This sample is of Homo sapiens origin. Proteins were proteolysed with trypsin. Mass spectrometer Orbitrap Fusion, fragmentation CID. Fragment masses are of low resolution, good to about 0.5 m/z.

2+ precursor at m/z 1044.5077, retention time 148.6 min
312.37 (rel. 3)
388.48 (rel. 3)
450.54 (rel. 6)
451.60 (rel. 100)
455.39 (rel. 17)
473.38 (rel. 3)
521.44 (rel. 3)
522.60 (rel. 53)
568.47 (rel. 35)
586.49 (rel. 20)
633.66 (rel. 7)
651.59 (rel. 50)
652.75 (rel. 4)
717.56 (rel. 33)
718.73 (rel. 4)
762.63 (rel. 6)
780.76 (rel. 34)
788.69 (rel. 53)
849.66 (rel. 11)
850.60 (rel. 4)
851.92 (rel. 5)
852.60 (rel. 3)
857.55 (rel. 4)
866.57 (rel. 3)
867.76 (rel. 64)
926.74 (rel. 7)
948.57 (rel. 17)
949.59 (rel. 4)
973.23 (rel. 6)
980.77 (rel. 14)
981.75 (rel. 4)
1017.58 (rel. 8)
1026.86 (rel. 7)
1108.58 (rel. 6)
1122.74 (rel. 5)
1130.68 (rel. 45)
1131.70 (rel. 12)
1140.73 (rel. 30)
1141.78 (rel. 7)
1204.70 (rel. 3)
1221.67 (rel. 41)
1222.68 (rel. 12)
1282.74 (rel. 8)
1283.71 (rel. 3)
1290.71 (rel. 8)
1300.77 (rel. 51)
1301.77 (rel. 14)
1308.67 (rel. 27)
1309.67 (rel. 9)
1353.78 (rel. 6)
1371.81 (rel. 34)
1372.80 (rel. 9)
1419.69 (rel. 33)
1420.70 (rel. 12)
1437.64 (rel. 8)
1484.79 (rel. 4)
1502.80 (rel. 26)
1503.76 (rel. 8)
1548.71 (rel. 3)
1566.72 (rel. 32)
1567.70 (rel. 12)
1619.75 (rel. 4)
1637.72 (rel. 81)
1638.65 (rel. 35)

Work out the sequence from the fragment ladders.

Precursor neutral mass is 2087.001 Da (m/z 1044.5077, charge state 2+).

y series from the C-terminal end, starting value H2O + H+ (19.018):
y1 451.60: +432.58 = K(+304.21)
y2 522.60: +71.00 = A
y3 651.59: +128.99 = E
y4 780.76: +129.17 = E
y5 867.76: +87.00 = S
y6 980.77: +113.01 = L/I
y7 1140.73: +159.96 = C(+57.02)
y8 1300.77: +160.04 = C(+57.02)
y9 1371.81: +71.04 = A
y10 1502.80: +130.99 = M
Gap from the last y ion to MH+: 585.21 = an unread stretch

Series: b; read from: N-terminus; start: a proton (1.007):
b ion 473.38: +472.37 = an unread stretch
b ion 586.49: +113.11 = L/I
b ion 717.56: +131.07 = M
b ion 788.69: +71.13 = A
b ion 948.57: +159.88 = C(+57.02)
b ion 1108.58: +160.01 = C(+57.02)
b ion 1221.67: +113.09 = L/I
b ion 1308.67: +87.00 = S
b ion 1437.64: +128.97 = E
b ion 1566.72: +129.08 = E
b ion 1637.72: +71.00 = A
Mass difference, last b ion to MH+ minus H2O: 432.28 = K(+304.21)

What the steps support is [472.37 Da]LMAC[+57.0215]C[+57.0215]LSEEAK[+304.2071]; they leave the rest open. L = Leu or Ile.

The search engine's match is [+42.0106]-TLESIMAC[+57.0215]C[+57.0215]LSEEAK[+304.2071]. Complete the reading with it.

Gap 472.37 -> [+42.0106]-TLES (472.217)
Whole peptide: calculated 2086.991 Da, measured 2087.001.

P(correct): 99%
Ions assigned: 451.60 is y1, 522.60 is y2, 651.59 is y3, 780.76 is y4, 867.76 is y5, 980.77 is y6, 1140.73 is y7, 1300.77 is y8, 1371.81 is y9, 1502.80 is y10, 973.23 is y14++, 473.38 is b4, 586.49 is b5, 717.56 is b6, 788.69 is b7, 948.57 is b8, 1108.58 is b9, 1221.67 is b10, 1308.67 is b11, 1437.64 is b12, 1566.72 is b13, 1637.72 is b14, 633.66 is y3-H2O, 762.63 is y4-H2O, 849.66 is y5-H2O, 1122.74 is y7-H2O, 1282.74 is y8-H2O, 1353.78 is y9-H2O, 1484.79 is y10-H2O, 455.39 is b4-H2O, 568.47 is b5-H2O, 1204.70 is b10-NH3, 1290.71 is b11-H2O, 1419.69 is b12-H2O, 1548.71 is b13-H2O, 1619.75 is b14-H2O, 652.75 is y3 isotope, 718.73 is b6 isotope, 949.59 is b8 isotope, 981.75 is y6 isotope, 1141.78 is y7 isotope, 1222.68 is b10 isotope, 1301.77 is y8 isotope, 1309.67 is b11 isotope, 1372.80 is y9 isotope, 1420.70 is b12-H2O isotope, 1503.76 is y10 isotope, 1567.70 is b13 isotope, 1638.65 is b14 isotope